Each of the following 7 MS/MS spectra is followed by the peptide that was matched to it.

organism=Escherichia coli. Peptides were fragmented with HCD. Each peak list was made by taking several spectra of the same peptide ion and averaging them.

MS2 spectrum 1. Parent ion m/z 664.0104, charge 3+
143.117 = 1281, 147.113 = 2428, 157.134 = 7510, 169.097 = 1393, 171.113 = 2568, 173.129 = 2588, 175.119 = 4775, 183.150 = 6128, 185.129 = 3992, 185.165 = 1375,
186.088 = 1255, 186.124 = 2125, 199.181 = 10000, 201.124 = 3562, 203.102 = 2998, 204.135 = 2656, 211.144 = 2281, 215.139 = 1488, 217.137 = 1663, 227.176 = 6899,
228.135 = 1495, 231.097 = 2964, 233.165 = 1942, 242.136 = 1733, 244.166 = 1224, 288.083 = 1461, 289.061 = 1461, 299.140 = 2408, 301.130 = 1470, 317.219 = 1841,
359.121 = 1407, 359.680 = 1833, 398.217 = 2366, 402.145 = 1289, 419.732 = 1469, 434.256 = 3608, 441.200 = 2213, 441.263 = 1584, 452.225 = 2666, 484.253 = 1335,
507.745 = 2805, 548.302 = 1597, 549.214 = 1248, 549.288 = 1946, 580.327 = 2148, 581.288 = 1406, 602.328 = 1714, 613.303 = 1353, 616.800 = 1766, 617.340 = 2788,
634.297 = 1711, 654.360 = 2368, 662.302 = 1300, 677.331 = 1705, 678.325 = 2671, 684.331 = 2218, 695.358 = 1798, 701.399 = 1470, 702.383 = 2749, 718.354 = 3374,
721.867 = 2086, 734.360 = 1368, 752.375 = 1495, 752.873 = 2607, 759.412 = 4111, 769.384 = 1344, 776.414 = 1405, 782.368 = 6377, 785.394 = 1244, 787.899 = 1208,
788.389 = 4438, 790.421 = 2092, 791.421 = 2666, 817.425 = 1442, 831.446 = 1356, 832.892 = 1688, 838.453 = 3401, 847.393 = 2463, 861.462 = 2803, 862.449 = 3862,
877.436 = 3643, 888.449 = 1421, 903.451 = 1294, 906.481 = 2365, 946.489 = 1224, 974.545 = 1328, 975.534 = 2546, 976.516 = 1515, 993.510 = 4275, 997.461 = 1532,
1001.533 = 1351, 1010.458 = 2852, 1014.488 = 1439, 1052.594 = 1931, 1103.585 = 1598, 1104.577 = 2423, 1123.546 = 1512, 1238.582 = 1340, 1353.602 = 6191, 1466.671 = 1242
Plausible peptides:
- IIVTPIN[Deamidated]DIYYAEAHEK | high
Chemical formula: C92H140N20O29 | Theoretical neutral mass: 1989.0095 Da | Protein's organism: Escherichia coli
Annotation: 147.113 (y1), 199.181 (a2), 227.176 (b2), 441.200 (int. PIN[Deamidated]D), 484.253 (y4), 613.303 (y5), 684.331 (y6), 782.368 (y13++), 832.892 (y14++), 847.393 (y7), 1010.458 (y8), 1123.546 (y9), 1238.582 (y10), 1353.602 (y11), 1466.671 (y12)

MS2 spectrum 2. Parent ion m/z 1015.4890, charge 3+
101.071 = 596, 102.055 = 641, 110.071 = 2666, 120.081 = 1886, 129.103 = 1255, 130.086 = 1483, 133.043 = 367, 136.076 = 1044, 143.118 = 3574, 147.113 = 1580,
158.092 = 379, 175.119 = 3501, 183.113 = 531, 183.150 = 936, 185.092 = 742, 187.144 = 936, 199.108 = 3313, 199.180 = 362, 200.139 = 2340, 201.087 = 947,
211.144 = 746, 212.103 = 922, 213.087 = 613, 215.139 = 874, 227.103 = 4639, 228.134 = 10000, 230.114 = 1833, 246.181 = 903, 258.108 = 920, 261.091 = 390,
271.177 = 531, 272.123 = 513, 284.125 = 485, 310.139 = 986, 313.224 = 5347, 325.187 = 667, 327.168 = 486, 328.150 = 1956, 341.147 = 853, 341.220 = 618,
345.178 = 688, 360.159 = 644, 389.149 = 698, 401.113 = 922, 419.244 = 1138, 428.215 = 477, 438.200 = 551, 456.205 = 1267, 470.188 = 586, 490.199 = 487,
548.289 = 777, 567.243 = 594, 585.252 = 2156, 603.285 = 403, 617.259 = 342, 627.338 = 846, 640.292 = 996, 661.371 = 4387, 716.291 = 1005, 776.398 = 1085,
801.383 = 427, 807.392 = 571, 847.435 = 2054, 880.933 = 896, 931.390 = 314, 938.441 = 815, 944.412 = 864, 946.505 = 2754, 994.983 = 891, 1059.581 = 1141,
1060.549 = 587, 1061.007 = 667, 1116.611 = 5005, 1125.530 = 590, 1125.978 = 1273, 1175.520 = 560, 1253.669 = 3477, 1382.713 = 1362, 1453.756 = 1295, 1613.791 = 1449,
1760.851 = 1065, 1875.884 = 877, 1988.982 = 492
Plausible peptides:
- IGGIPETQEMLDFC[Carbamidomethyl]AEHGIVADIEMIR | high
Chemical formula: C131H210N34O43S3 | Theoretical neutral mass: 3043.4453 Da | Protein's organism: Escherichia coli
Annotation: 101.071 (imm Q), 102.055 (imm E), 110.071 (imm H), 120.081 (imm F), 133.043 (imm C(cam)), 143.118 (a2), 158.092 (y1-NH3), 175.119 (y1), 183.150 (int. IP-CO), 199.108 (int. PE-CO), 200.139 (a3), 201.087 (int. AE), 211.144 (int. IP), 212.103 (int. TQ-H2O), 227.103 (int. PE), 228.134 (b3), 230.114 (int. TQ), 258.108 (int. QE), 261.091 (int. EM), 271.177 (y2-NH3), 310.139 (int. PET-H2O), 313.224 (a4), 325.187 (int. GGIP), 328.150 (int. PET), 341.220 (b4), 360.159 (int. MLD), 389.149 (int. QEM), 419.244 (y3), 456.205 (int. PETQ), 490.199 (int. TQEM), 548.289 (y4), 585.252 (int. PETQE), 627.338 (y11++), 661.371 (y5), 716.291 (int. PETQEM), 776.398 (y6), 807.392 (y14++), 847.435 (y7), 880.933 (y15++), 938.441 (y16++), 946.505 (y8), 994.983 (y17++), 1059.581 (y9), 1116.611 (y10), 1253.669 (y11), 1382.713 (y12), 1453.756 (y13), 1613.791 (y14), 1760.851 (y15), 1875.884 (y16)

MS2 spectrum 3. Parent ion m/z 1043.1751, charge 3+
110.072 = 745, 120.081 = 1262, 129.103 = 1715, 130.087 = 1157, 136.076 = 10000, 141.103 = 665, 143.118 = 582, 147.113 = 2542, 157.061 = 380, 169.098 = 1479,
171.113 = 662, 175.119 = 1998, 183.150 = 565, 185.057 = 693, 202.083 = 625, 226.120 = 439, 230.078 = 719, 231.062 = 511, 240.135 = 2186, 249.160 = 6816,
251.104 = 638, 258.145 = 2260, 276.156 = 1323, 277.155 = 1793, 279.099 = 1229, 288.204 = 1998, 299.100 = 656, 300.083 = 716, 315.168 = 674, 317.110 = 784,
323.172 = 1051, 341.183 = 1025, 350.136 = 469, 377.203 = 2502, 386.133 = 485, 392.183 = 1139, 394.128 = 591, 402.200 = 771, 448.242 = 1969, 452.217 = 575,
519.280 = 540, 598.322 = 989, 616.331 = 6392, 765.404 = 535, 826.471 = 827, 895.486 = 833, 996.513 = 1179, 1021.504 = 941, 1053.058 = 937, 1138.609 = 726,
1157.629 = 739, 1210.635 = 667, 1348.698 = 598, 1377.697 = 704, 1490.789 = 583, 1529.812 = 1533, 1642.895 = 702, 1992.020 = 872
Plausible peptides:
- IYDN[Deamidated]SDGSGLLSDFISERPFSPLPAATEK | high
Chemical formula: C139H211N33O49 | Theoretical neutral mass: 3126.5033 Da
Annotation: 120.081 (imm F), 129.103 (y1-H2O), 130.087 (y1-NH3), 136.076 (imm Y), 141.103 (int. PA-CO), 143.118 (int. GL-CO), 147.113 (y1), 169.098 (int. PA), 171.113 (int. GL), 202.083 (int. GSG), 231.062 (int. DN[Deamidated]), 240.135 (int. PAA), 249.160 (a2), 251.104 (int. YD-CO), 258.145 (y2-H2O), 276.156 (y2), 277.155 (b2), 279.099 (int. YD), 315.168 (int. GSGL), 317.110 (int. DGSG), 341.183 (int. PAAT), 350.136 (int. SDF), 377.203 (y3), 392.183 (b3), 394.128 (int. YDN[Deamidated]), 448.242 (y4), 519.280 (y5), 598.322 (y6-H2O), 616.331 (y6), 765.404 (y14++), 826.471 (y8), 895.486 (y16++), 996.513 (y18++), 1053.058 (y19++), 1157.629 (y11), 1529.812 (y14), 1642.895 (y15), 1992.020 (y18)

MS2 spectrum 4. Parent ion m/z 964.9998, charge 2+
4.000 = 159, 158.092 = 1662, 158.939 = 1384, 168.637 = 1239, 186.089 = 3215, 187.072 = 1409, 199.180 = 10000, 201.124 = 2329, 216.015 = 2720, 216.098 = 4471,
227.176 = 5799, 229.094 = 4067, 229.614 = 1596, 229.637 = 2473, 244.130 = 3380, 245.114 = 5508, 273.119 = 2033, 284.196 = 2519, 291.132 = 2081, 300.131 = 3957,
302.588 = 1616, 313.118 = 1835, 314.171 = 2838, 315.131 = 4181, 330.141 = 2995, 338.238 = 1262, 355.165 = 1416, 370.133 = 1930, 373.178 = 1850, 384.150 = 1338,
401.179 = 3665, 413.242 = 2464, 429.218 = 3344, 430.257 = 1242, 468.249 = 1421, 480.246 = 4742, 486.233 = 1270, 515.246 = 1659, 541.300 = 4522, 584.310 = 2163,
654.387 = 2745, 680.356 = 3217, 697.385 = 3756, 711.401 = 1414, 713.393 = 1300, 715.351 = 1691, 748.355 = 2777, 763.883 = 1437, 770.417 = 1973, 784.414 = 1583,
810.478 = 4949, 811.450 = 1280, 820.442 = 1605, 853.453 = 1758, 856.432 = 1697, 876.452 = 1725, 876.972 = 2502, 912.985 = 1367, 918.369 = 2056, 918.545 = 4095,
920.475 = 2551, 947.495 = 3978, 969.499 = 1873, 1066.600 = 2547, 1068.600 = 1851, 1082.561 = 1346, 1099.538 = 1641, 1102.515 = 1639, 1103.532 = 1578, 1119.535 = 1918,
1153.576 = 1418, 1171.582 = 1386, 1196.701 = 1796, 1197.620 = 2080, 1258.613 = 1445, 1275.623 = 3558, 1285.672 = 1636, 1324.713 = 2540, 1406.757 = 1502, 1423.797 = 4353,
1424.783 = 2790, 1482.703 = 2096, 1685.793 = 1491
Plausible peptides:
- IIGEQLGVKQEEVTNNAS | high
Chemical formula: C81H137N23O31 | Theoretical neutral mass: 1927.9851 Da | Protein's organism: Escherichia coli
Annotation: 199.180 (a2), 227.176 (b2), 273.119 (y3-H2O), 284.196 (b3), 291.132 (y3), 300.131 (int. NNA), 315.131 (int. GEQ), 330.141 (int. TNN), 401.179 (int. TNNA), 413.242 (b4), 429.218 (int. VTNN), 515.246 (int. KQEE), 541.300 (b5), 654.387 (b6), 711.401 (b7), 810.478 (b8), 876.972 (b16++), 1102.515 (y10-NH3), 1103.532 (y10-NH3 M+1), 1119.535 (y10), 1258.613 (y12-NH3), 1275.623 (y12), 1324.713 (b12), 1406.757 (b13-NH3), 1423.797 (b13), 1424.783 (b13 M+1), 1685.793 (y16-NH3)

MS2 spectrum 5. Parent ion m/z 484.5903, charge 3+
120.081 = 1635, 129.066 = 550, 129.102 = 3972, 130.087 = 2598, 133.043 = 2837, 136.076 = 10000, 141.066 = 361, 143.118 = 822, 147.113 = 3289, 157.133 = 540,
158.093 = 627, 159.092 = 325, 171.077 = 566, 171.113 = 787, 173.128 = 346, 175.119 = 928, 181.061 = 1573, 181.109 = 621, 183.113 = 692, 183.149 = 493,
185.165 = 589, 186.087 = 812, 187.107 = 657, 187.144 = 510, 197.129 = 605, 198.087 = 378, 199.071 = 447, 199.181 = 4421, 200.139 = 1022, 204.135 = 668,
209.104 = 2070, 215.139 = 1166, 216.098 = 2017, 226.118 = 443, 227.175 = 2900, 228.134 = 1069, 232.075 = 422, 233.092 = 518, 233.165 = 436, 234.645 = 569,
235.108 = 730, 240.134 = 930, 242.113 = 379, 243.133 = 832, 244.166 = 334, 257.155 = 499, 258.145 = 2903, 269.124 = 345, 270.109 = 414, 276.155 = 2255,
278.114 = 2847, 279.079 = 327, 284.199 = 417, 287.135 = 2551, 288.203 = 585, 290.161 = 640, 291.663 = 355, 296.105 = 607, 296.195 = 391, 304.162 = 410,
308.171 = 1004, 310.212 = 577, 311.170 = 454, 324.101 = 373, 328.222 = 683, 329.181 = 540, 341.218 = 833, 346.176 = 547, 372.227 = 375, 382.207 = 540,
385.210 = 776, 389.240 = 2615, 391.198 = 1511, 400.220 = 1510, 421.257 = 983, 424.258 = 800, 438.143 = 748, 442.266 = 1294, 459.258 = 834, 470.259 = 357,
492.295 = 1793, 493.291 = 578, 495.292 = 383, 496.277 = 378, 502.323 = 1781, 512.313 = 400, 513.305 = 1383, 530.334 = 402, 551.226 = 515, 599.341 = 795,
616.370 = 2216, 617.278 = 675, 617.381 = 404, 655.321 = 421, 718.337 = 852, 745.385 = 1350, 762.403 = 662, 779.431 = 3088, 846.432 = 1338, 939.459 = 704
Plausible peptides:
- ILTNAC[Carbamidomethyl]YNLLEK | high
Chemical formula: C64H106N16O20S | Theoretical neutral mass: 1450.7490 Da | Protein's organism: Escherichia coli
Annotation: 129.102 (y1-H2O), 130.087 (y1-NH3), 133.043 (imm C(cam)), 136.076 (imm Y), 147.113 (y1), 158.093 (int. NA-CO), 186.087 (int. NA), 187.144 (int. LT-CO), 197.129 (int. LT-H2O), 198.087 (int. TN-H2O), 199.181 (a2), 200.139 (int. NL-CO), 215.139 (int. LT), 216.098 (int. TN), 227.175 (b2), 228.134 (int. NL), 232.075 (int. AC[Carbamidomethyl]), 243.133 (int. LE), 258.145 (y2-H2O), 269.124 (int. TNA-H2O), 276.155 (y2), 278.114 (int. YN), 287.135 (int. TNA), 296.105 (int. C[Carbamidomethyl]Y-CO), 310.212 (b3-H2O), 311.170 (int. LTN-H2O), 324.101 (int. C[Carbamidomethyl]Y), 328.222 (b3), 329.181 (int. LTN), 341.218 (int. NLL), 389.240 (y3), 391.198 (int. YNL), 400.220 (int. LTNA), 424.258 (b4-H2O), 438.143 (int. C[Carbamidomethyl]YN), 442.266 (b4), 470.259 (int. NLLE), 495.292 (b5-H2O), 496.277 (b5-NH3), 502.323 (y4), 513.305 (b5), 551.226 (int. C[Carbamidomethyl]YNL), 599.341 (y5-NH3), 616.370 (y5), 617.381 (y5 M+1), 655.321 (b6-H2O), 762.403 (y6-NH3), 779.431 (y6), 939.459 (y7)

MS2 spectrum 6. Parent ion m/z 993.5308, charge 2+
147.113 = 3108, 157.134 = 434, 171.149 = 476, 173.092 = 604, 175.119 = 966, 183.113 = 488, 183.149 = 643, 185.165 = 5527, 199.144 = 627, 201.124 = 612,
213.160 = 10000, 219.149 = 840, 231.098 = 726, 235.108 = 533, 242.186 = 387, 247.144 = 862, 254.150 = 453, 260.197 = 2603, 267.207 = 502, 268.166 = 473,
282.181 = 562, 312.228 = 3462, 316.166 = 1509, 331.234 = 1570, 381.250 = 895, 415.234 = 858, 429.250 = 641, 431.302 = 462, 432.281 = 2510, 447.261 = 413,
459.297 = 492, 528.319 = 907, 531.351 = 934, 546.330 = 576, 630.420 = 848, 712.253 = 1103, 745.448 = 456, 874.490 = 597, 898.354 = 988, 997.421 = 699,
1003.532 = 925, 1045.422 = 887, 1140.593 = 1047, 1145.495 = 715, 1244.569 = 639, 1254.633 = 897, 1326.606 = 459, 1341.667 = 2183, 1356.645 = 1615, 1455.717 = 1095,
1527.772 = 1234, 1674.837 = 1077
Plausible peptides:
- IVVFSVSNHEEDVVTALK | high
Chemical formula: C89H144N22O29 | Theoretical neutral mass: 1985.0470 Da | Protein's organism: Escherichia coli
Annotation: 147.113 (y1), 171.149 (int. VV-CO), 173.092 (int. TA), 183.113 (int. VT-H2O), 185.165 (a2), 199.144 (int. VV), 201.124 (int. VT), 213.160 (b2), 219.149 (int. VF-CO), 235.108 (int. FS), 242.186 (y2-H2O), 247.144 (int. VF), 260.197 (y2), 312.228 (b3), 331.234 (y3), 431.302 (a4), 432.281 (y4), 459.297 (b4), 528.319 (b5-H2O), 531.351 (y5), 546.330 (b5), 630.420 (y6), 745.448 (y7), 874.490 (y8), 1003.532 (y9), 1140.593 (y10), 1254.633 (y11), 1341.667 (y12), 1356.645 (b12), 1455.717 (b13), 1527.772 (y14), 1674.837 (y15)

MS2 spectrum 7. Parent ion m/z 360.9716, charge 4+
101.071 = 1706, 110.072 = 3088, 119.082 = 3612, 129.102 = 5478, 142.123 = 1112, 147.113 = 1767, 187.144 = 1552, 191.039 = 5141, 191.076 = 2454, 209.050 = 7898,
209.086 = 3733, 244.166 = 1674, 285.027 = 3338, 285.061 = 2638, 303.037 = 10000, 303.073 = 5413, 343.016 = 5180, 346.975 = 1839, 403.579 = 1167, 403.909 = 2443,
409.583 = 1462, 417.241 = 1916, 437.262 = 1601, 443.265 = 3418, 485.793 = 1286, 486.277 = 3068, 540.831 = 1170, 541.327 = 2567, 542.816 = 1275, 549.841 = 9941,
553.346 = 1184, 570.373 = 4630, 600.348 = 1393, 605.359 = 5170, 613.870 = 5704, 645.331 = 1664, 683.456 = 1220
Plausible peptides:
- ITQTRSAIGRLPK | high
Chemical formula: C62H113N21O18 | Theoretical neutral mass: 1439.8572 Da | Protein's organism: Escherichia coli
Annotation: 101.071 (imm Q), 129.102 (y1-H2O), 147.113 (y1), 187.144 (a2), 244.166 (y2), 409.583 (y11+++), 443.265 (y12+++), 540.831 (y10-H2O++), 541.327 (y10-NH3++), 542.816 (b10++), 549.841 (y10++), 553.346 (y5-NH3), 570.373 (y5), 600.348 (b5), 605.359 (y11-NH3++), 613.870 (y11++), 683.456 (y6)